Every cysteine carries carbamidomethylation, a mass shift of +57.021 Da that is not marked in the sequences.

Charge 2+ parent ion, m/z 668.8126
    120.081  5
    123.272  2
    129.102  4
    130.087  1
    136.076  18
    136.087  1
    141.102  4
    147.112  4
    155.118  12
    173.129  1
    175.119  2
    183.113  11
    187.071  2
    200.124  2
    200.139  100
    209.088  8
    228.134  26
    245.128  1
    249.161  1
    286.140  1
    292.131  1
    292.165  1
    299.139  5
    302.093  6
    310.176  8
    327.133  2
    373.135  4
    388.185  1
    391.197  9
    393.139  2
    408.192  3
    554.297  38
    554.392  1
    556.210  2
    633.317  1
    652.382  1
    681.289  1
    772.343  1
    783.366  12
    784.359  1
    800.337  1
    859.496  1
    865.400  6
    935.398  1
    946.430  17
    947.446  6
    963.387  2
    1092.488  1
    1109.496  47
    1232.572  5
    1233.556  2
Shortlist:
* NIYYNDPFYK | very strong
Molecular formula: C65H85N13O18; Error: -2.2 ppm; Intensity explained: 77%; Order taken from the database: N1-I2, N5-D6, P7-F8
Peak identities: 200.139 (a_2), 1109.496 (y_8), 554.297 (y_4), 228.134 (b_2), 136.076 (Y immonium), 946.430 (y_7), 783.366 (y_6), 391.197 (b_3), 310.176 (y_2), 299.139 (internal YY-CO), 120.081 (F immonium), 147.112 (y_1), 129.102 (y_1-H2O), 408.192 (internal PFY), 327.133 (internal YY), 393.139 (internal YND), 130.087 (y_1-NH3), 245.128 (internal PF), 292.165 (y_2-H2O)

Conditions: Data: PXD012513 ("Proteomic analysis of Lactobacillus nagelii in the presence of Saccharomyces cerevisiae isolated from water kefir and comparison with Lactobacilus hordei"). Label-free proteomics of water kefir lactic acid bacteria (Lactobacillus nagelii and Lactobacillus hordei) grown alone or in co-culture with Saccharomyces cerevisiae, to predict metabolic exchange between bacteria and yeast. Cultures were grown in water kefir medium for 10 h in triplicate; this dataset holds a single-culture L. hordei run. Experimental condition: organism: Liquorilactobacillus hordei; strain: TMW 1.1822; material: whole culture cells; treatment: none (single culture); time: 10 hour; medium: water kefir medium. Proteolysis: trypsin. Spectra from Q Exactive HF, fragmentation method HCD.